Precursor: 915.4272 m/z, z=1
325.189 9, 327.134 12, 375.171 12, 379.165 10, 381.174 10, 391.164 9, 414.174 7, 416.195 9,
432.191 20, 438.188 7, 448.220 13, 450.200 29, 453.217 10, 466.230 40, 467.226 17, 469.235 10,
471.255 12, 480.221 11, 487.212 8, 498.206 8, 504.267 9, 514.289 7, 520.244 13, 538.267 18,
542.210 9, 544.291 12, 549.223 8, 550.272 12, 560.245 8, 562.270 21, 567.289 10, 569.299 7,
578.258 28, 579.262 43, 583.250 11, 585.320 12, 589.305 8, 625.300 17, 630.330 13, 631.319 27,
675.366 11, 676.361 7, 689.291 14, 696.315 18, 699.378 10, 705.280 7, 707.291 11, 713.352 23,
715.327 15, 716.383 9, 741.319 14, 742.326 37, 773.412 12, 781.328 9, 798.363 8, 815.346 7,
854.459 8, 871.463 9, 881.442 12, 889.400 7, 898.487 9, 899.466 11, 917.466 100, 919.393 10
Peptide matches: {"GSFSAQYGV": "99%"}
Formula: C41H58N10O14 | Calculated mass: 914.4134 Da | Error: +7.1 ppm | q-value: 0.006 | Source protein: TOX high mobility group box family member 4 (TOX4, O94842) | Location: 71-79 | Neutral mass: 914.420 Da | Residues whose order the peaks leave open: G1-S4, G8-V9
Interpreted peaks:
466.230 → y4
379.165 → b4
450.200 → b5
578.258 → b6
741.319 → b7
448.220 → y4-H2O
520.244 → y5-NH3
432.191 → b5-H2O
560.245 → b6-H2O
781.328 → b8-NH3
550.272 → a6
467.226 → y4 iso1

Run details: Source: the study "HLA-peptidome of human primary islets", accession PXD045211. The sample was obtained from Homo sapiens. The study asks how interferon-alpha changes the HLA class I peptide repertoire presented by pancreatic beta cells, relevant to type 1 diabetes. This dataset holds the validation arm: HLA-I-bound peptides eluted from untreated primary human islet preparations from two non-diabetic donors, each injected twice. The peptides went into the measurement without being digested by a protease. Tandem mass spectra were obtained on timsTOF SCP.